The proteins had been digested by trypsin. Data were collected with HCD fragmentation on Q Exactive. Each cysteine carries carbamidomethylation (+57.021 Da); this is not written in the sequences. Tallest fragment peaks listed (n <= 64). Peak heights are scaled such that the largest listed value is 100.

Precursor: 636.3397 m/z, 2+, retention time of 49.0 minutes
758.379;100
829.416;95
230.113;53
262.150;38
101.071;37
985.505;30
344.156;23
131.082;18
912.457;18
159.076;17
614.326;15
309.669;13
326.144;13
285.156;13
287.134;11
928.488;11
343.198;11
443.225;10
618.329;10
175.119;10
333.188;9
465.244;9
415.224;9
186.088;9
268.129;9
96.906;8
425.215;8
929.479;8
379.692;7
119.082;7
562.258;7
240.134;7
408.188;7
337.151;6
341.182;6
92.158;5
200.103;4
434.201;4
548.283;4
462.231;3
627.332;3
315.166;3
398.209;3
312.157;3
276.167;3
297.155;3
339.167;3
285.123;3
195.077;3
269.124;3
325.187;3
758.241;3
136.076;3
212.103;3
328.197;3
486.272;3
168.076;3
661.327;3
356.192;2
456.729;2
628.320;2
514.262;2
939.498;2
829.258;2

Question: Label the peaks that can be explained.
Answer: 175.119 y1+ | 333.188 y3+ | 462.231 y4+ | 618.329 y5+ | 309.669 y5++ | 929.479 y8+ | 465.244 y8++ | 230.113 b2+ | 343.198 b3+ | 939.498 b8+ | 912.457 y8-NH3+ | 456.729 y8-NH3++ | 212.103 b2-H2O+ | 325.187 b3-H2O+ | 627.332 precursor-H2O++ | 312.157 int(PVD) | 101.071 imm(Q)

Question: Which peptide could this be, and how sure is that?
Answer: TQIPVDRETGR, near certain, 99%